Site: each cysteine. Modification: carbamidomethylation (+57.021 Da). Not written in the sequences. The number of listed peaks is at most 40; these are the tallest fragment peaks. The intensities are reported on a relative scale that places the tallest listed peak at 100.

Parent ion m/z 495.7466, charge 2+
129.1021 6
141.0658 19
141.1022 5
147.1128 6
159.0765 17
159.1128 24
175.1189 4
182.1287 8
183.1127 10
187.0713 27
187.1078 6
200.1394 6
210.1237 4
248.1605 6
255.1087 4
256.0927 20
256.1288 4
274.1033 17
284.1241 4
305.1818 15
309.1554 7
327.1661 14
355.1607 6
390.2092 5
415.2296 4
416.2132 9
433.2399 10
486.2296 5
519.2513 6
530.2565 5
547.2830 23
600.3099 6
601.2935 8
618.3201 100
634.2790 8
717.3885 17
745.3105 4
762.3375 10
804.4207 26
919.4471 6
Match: ADSVANQGTK - very strong, 99%
PTMs: none | Elemental formula: C39H67N13O17 | Monoisotopic mass: 989.4778 Da | Share of listed intensity explained: 74% | From protein: Ribosome-binding protein 1 (RRBP1, Q9P2E9) | Protein positions: 550-559 | Species: Homo sapiens | Order not shown by the fragments: none
Interpreted peaks:
- y1-18, 129.1021
- y1, 147.1128
- a2, 159.0765
- internal SV-28, 159.1128
- b2, 187.0713
- internal SV, 187.1078
- y2, 248.1605
- b3-18, 256.0927
- b3, 274.1033
- y3, 305.1818
- b4-18, 355.1607
- y4-18, 415.2296
- y4-17, 416.2132
- y4, 433.2399
- y5-17, 530.2565
- y5, 547.2830
- y6-18, 600.3099
- y6-17, 601.2935
- y6, 618.3201
- y7, 717.3885
- y8, 804.4207
- y9, 919.4471
Likely co-fragmented peptide: QVQDESQR, 2+, precursor 495.24. Ions: y1 175.1189, y3 390.2092, y4 519.2513, y5 634.2790, y6 762.3375

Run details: Species of origin: Homo sapiens. The sample: clinical group: histologically normal; time: adult; material: pancreas; extract: SDS-PAGE gel protein fractionation; method: gel fractionation, LTQ Orbitrap Elite; fraction: 05. The peptides result from digestion with trypsin. The method of fragmentation was HCD.